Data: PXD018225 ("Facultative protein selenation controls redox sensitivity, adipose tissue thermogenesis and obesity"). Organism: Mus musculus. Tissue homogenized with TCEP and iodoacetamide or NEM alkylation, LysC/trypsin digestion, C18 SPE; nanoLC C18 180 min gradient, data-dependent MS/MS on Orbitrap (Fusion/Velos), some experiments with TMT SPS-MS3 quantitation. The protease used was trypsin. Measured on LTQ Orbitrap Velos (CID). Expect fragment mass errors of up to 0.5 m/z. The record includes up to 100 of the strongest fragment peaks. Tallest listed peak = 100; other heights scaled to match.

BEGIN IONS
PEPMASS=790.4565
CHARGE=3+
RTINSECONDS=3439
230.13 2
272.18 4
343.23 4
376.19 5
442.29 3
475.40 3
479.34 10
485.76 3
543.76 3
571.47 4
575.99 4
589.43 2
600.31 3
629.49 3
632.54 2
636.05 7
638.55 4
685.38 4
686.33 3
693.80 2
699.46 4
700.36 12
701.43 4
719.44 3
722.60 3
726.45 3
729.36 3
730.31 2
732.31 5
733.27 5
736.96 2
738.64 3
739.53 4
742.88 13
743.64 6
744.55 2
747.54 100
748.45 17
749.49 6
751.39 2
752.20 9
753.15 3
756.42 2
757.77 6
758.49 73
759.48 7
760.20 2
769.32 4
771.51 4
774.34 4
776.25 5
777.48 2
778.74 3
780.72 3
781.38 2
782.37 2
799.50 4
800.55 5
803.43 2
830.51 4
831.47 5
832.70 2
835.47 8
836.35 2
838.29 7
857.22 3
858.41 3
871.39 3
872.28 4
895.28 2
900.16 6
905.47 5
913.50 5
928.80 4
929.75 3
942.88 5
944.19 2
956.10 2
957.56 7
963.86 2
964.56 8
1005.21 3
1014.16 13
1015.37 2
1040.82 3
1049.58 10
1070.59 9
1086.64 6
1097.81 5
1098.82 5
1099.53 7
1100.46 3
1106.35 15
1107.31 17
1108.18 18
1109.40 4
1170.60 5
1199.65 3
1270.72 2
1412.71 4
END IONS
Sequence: (+229.16)-LVEEVNGEALESQLK(+229.16)PR - very strong
Modified residues: a TMT 6/10/11-plex tag on the N-terminus and a TMT 6/10/11-plex tag on K15
Monoisotopic mass: 2368.3368 Da
Cleavages seen: 12 of 16
From protein: Exonuclease 3'-5' domain-containing protein 2 (Exd2, Q8VEG4)
Taxon: Mus musculus
Stretches of unproven order: G7-E8, S12-L14, P16-R17
Fragment assignments:
| m/z | ion |
|---|---|
| 1014.16 | y(16)²⁺ |
| 700.36 | b(4) or y(10)²⁺ |
| 479.34 | y(6)²⁺ |
| 1049.58 | b(15)²⁺ |
| 964.56 | y(15)²⁺ |
| 835.47 | y(13)²⁺ |
| 1099.53 | b(8) |
| 957.56 | y(6) |
| 1086.64 | y(7) |
| 913.50 | b(6) |
| 1170.60 | b(9) |
| 343.23 | b(1) |
| 799.50 | b(5) |
| 1412.71 | b(11) |
| 272.18 | y(2) |
| 571.47 | b(3) |
| 629.49 | y(3) |
| 1100.46 | b(8) isotope |
| 1199.65 | y(8) |
| 442.29 | b(2) |
| 1270.72 | y(9) |